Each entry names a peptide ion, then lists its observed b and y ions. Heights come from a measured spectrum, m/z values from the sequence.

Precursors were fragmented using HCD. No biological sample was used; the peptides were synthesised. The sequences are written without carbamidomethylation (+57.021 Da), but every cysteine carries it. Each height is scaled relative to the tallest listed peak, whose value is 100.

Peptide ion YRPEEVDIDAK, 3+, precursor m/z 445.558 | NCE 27
446.261/100% y4
675.310/91% b5
561.288/85% y5
218.150/32% y2
546.267/28% b4
333.177/23% y3
660.356/22% y6
320.172/20% b2
338.158/17% b5^2+
147.113/15% y1
889.405/7% b7
774.378/5% b6
330.682/4% y6^2+
387.693/4% b6^2+
508.251/4% y9^2+
586.301/4% y10^2+
789.399/4% y7
273.637/3% b4^2+
281.148/2% y5^2+
417.224/2% b3

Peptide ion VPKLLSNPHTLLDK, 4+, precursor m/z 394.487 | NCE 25
492.624/100% y13^3+
625.859/24% y11^2+
689.906/13% y12^2+
412.237/12% y7^2+
512.775/10% y9^2+
569.317/10% y10^2+
460.273/8% y12^3+
589.356/6% y5
823.467/6% y7
147.113/5% y1
1024.542/5% y9
262.140/3% y2
375.224/3% y3
726.414/3% y6
469.259/2% y8^2+
488.308/2% y4

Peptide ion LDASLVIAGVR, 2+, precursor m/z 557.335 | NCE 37
614.398/100% y6
515.330/87% y5
229.118/84% b2
885.552/47% y9
814.515/45% y8
727.482/43% y7
402.246/40% y4
1000.579/28% y10
175.119/25% y1
331.209/20% y3
300.155/16% b3
387.187/14% b4
274.187/3% y2
500.271/3% b5
599.340/2% b6

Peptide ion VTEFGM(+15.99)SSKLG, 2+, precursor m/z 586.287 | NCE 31
842.408/100% y8
201.123/88% b2
695.339/86% y7
971.450/84% y9
1072.498/47% y10
189.123/35% y2
491.282/30% y5
330.166/22% b3
421.707/22% y8^2+
317.218/21% y3
536.753/17% y10^2+
404.250/14% y4
638.318/14% y6
486.229/9% y9^2+
983.450/9% b9
477.234/8% b4
681.291/5% b6
348.173/4% y7^2+
534.256/3% b5